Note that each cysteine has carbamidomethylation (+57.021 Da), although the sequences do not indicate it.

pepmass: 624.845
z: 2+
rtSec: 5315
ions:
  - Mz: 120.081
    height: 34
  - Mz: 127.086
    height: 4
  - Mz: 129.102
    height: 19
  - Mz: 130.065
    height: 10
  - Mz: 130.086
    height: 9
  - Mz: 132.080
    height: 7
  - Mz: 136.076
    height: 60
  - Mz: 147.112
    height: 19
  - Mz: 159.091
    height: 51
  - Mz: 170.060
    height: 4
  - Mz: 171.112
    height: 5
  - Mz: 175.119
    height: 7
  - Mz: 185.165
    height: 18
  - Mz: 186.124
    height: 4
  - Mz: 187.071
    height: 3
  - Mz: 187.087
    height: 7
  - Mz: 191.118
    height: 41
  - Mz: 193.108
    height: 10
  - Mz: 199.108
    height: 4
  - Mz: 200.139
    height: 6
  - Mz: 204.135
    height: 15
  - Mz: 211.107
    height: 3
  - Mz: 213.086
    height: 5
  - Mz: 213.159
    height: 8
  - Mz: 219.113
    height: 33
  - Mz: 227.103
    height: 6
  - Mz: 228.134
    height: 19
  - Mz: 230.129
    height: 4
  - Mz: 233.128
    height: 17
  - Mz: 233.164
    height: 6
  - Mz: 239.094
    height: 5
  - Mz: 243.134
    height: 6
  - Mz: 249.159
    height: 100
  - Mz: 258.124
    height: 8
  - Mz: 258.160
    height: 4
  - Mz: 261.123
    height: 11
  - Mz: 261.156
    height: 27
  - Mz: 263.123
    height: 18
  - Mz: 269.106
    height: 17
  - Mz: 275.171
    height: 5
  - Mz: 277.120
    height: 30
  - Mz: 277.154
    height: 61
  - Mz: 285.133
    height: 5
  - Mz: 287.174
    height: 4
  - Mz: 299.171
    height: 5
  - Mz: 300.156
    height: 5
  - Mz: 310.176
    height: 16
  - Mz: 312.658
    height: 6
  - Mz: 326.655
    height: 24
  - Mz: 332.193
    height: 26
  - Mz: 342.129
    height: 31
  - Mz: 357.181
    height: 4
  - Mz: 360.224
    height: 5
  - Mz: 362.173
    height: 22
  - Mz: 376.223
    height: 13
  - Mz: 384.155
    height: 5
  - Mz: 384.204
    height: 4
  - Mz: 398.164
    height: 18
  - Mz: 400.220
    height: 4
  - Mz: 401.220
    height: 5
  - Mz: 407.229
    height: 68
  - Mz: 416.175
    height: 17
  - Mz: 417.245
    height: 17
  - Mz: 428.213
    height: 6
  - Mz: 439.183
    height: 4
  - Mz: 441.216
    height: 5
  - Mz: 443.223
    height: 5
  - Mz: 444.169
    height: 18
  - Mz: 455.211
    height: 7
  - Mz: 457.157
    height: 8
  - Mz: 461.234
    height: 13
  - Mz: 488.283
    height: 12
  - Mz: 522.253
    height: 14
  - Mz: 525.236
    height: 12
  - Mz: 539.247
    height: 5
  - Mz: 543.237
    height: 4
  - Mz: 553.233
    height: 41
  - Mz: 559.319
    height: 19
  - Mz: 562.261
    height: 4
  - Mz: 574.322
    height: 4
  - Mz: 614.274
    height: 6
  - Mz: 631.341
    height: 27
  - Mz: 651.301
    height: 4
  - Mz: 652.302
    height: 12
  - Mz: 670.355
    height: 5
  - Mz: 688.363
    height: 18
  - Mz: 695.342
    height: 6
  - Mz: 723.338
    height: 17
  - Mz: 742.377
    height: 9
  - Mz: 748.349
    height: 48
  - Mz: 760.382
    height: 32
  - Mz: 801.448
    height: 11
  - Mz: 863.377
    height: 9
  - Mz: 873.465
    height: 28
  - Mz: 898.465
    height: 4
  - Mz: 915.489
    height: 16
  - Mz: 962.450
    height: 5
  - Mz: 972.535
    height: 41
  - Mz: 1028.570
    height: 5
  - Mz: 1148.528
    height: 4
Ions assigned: nothing assigned
Best candidate: none found
Precursor neutral mass: 1247.675 Da
Several fragments fit a peptide of similar m/z: HMFHVAWVDPEDPYK/3 at m/z 624.29, with y1 147.112, b2 269.106, y2 310.176, y3 407.229, b3 416.175, y4 522.253, b4 553.233, y5 651.301, b5 652.302, b6 723.338, y6 748.349, y7 863.377, y8 962.450, y9 1148.528

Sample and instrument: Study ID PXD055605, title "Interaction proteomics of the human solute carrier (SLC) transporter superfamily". Derived from Homo sapiens. Sample conditions: strain: HEK 293 Jump In T-REx; material: cells; genotype: overexpression of strep-HA-tagged SLC15A3; treatment: doxycycline induction; dose: 1 µg/mL doxycycline; time: 24 h induction; medium: high-glucose DMEM with 10% FBS; extract: StrepTactin affinity purification. The proteins had been digested by trypsin. Mass spectrometer: Q Exactive. Fragmentation method: HCD.